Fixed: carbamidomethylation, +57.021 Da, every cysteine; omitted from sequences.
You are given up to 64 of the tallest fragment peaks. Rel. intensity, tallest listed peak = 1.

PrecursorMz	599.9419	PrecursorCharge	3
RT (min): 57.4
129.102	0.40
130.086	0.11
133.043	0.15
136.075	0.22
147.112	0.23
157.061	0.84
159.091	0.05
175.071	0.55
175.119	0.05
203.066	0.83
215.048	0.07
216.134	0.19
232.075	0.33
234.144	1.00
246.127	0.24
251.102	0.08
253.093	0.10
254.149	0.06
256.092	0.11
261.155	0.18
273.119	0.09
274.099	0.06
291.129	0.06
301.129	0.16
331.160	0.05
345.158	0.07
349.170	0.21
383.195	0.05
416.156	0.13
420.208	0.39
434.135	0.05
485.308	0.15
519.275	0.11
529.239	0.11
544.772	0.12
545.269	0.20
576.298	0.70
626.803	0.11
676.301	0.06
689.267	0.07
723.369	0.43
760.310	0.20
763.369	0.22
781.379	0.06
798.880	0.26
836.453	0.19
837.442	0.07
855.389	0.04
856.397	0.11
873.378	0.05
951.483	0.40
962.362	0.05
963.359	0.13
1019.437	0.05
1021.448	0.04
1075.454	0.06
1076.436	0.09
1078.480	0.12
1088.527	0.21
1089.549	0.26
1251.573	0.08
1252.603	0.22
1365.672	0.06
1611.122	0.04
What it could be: {"SDACIYHDLFGVADSK": "99%"}
Modified residues: only the fixed ones | Molecular formula: C78H116N20O27S | Calculated mass: 1796.8039 Da | Matched intensity: 63% | Cleavages seen: 13 of 15 | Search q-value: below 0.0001 | Source protein: Peptidase A1 domain-containing protein (SMACR_06250, A0A8S8ZG82) | Location: 183-198 | Order not fixed by the main ion series: S1-D2, I5-Y6
Annotation:
129.102	0.40 (y1-H2O)
130.086	0.11 (y1-NH3)
133.043	0.15 (imm. C(cam))
136.075	0.22 (imm. Y)
147.112	0.23 (y1)
157.061	0.84 (none)
159.091	0.05 (none)
175.071	0.55 (a2)
175.119	0.05 (none)
203.066	0.83 (b2)
215.048	0.07 (none)
216.134	0.19 (y2-H2O)
232.075	0.33 (internal-AC)
234.144	1.00 (y2)
246.127	0.24 (none)
251.102	0.08 (none)
253.093	0.10 (internal-HD)
254.149	0.06 (none)
256.092	0.11 (b3-H2O)
261.155	0.18 (none)
273.119	0.09 (none)
274.099	0.06 (b3)
291.129	0.06 (none)
301.129	0.16 (internal-YH)
331.160	0.05 (y3-H2O)
345.158	0.07 (internal-ACI)
349.170	0.21 (y3)
383.195	0.05 (none)
416.156	0.13 (internal-YHD)
420.208	0.39 (y4)
434.135	0.05 (b4)
485.308	0.15 (none)
519.275	0.11 (y5)
529.239	0.11 (internal-IYHD)
544.772	0.12 (y10²⁺)
545.269	0.20 (none)
576.298	0.70 (y6)
626.803	0.11 (none)
676.301	0.06 (none)
689.267	0.07 (none)
723.369	0.43 (y7)
760.310	0.20 (none)
763.369	0.22 (none)
781.379	0.06 (none)
798.880	0.26 (none)
836.453	0.19 (y8)
837.442	0.07 (none)
855.389	0.04 (none)
856.397	0.11 (none)
873.378	0.05 (none)
951.483	0.40 (y9)
962.362	0.05 (b8)
963.359	0.13 (none)
1019.437	0.05 (none)
1021.448	0.04 (none)
1075.454	0.06 (b9)
1076.436	0.09 (none)
1078.480	0.12 (none)
1088.527	0.21 (y10)
1089.549	0.26 (none)
1251.573	0.08 (none)
1252.603	0.22 (none)
1365.672	0.06 (none)
1611.122	0.04 (none)

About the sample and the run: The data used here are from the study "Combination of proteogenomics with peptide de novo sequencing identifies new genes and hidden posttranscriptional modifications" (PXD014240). Sample species: Sordaria macrospora. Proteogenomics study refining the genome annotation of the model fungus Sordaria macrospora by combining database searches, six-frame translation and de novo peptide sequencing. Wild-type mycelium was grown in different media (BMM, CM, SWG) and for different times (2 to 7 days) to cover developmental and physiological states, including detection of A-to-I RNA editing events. The protein sample was treated with trypsin for digestion.